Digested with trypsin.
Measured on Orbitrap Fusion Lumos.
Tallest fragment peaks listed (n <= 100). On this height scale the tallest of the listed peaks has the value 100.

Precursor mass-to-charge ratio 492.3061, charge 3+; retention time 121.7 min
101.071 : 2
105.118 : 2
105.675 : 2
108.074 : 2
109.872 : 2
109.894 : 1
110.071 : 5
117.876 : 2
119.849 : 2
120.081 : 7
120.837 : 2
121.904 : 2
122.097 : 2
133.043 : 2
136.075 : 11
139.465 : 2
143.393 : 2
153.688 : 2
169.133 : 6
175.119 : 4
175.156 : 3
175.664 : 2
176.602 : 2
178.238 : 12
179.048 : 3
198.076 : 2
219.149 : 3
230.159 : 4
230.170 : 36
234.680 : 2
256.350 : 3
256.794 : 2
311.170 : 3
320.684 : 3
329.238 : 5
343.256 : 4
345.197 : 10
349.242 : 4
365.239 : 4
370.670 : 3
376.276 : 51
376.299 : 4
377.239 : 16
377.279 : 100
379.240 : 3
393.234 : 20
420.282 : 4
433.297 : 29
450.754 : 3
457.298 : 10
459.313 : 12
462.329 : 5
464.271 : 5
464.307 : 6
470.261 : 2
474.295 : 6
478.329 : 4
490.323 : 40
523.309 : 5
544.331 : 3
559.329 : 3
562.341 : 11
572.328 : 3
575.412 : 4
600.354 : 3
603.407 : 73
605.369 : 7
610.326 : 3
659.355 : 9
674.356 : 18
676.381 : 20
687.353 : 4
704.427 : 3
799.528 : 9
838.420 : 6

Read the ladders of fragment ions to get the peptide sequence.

Converting the precursor at m/z 492.3061 (3+) to neutral mass gives 1473.896 Da.

y ions: C-terminus first, starting mass water plus a proton (19.018):
y1 376.276: +357.258 = K(+229.16)
y2 433.297: +57.021 = G
y3 562.341: +129.044 = E
y4 676.381: +114.040 = N
Taking the last y ion from MH+ leaves 798.52 = a stretch that the mass alone does not identify

Reading the b ions from the N-terminus, with a proton (1.007) as the start:
b1 377.239: +376.232 = F with the terminal +229.16
b2 490.323: +113.084 = L/I
b3 603.407: +113.084 = L/I
b5 799.528: +196.121 = a gap that fits P + V (order open)

Reading, N- to C-terminus: (tmt)-FLL{196.121}NEGK(tmt) (unresolved stretches are given as masses). L is written for L/I.

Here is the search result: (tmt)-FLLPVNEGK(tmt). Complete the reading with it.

Gap 196.121 -> PV (196.121)
Peptide mass: 1473.896 Da (calculated).

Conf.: 99%
Interpreted peaks: 120.081 (imm(F)); 230.170 (intact tag); 311.170 (internal PVN); 349.242 (a1+); 376.276 (y1+); 377.239 (b1+); 433.297 (y2+); 462.329 (a2+); 490.323 (b2+); 544.331 (y3-H2O+); 562.341 (y3+); 575.412 (a3+); 603.407 (b3+); 659.355 (y4-NH3+); 676.381 (y4+); 799.528 (b5+)